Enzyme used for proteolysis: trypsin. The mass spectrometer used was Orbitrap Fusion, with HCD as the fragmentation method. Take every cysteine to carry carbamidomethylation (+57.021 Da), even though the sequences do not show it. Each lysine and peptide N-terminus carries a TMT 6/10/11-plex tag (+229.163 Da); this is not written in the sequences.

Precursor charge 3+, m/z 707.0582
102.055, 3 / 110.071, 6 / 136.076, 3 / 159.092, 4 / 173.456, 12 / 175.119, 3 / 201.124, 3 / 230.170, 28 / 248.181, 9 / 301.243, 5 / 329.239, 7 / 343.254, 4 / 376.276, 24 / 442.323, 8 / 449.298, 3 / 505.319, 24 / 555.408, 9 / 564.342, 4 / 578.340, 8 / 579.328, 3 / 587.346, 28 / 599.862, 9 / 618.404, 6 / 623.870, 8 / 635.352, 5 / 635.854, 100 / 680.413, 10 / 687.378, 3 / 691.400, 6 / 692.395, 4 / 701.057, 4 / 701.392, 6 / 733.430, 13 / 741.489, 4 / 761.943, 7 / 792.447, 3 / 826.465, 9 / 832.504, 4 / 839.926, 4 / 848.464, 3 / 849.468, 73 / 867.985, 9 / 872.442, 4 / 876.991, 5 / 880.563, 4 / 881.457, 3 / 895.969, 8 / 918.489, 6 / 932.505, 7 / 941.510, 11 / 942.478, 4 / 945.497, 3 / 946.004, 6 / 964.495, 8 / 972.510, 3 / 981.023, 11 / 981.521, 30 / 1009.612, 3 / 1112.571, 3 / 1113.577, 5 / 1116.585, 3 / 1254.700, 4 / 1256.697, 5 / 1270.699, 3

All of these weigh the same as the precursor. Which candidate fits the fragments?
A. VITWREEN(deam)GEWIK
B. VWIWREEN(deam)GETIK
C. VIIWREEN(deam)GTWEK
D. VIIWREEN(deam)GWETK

C, i.e. VIIWREEN(deam)GTWEK.

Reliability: almost certain
Matched peaks: 635.854 -> b8²⁺; 849.468 -> y5; 230.170 -> tag ion; 505.319 -> y2; 376.276 -> y1; 555.408 -> b3; 578.340 -> b7²⁺; 895.969 -> y12²⁺; 964.495 -> y6; 442.323 -> b2; 329.239 -> b1; 691.400 -> y3; 701.392 -> precursor-H2O³⁺+i; 301.243 -> a1; 880.563 -> b5-NH3; 159.092 -> W immonium; 872.442 -> b12²⁺; 741.489 -> b4; 701.057 -> precursor-H2O³⁺; 792.447 -> y4; 102.055 -> E immonium; 1009.612 -> b6-NH3; 1270.699 -> b8; 449.298 -> b5²⁺